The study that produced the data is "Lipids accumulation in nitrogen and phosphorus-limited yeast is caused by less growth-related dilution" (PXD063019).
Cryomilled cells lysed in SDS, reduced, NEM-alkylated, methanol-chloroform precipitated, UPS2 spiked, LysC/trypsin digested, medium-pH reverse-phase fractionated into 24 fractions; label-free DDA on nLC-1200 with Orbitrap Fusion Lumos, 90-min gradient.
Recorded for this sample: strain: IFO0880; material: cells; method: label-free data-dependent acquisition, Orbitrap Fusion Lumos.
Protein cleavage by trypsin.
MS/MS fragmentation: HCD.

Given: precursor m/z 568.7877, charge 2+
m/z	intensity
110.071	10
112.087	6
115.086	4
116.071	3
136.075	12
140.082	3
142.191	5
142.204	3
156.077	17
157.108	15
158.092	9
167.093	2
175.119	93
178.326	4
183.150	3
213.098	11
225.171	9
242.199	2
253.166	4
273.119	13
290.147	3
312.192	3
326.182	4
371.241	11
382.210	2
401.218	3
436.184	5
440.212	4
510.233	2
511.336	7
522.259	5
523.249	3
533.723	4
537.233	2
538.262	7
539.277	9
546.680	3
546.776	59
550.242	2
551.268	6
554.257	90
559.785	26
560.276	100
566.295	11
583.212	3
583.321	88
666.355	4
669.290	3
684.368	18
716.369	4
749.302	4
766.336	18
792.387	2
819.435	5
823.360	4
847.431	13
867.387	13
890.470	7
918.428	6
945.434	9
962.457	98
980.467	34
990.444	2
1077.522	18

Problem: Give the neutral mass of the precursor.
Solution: 1135.561 Da, calculated as (m/z − 1.00728) × 2.

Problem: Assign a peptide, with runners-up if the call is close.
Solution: RLTPDTYDR, confident, 99%

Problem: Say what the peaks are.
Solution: y1 175.119, y2 290.147, y4 554.257, y5 669.290, y6 766.336, y7 867.387, y8 980.467, b3 371.241, b5 583.321, b6 684.368, b7 847.431, b8 962.457, y1-H2O 157.108, y1-NH3 158.092, y2-NH3 273.119, y3-NH3 436.184, y4-NH3 537.233, b2-NH3 253.166, b5-NH3 566.295, b6-H2O 666.355, b8-NH3 945.434, a2 242.199, a7 819.435, p-H2O 2+ 559.785, p-NH3 2+ 560.276, LTP internal 312.192, immonium R-NH3 112.087, immonium Y 136.075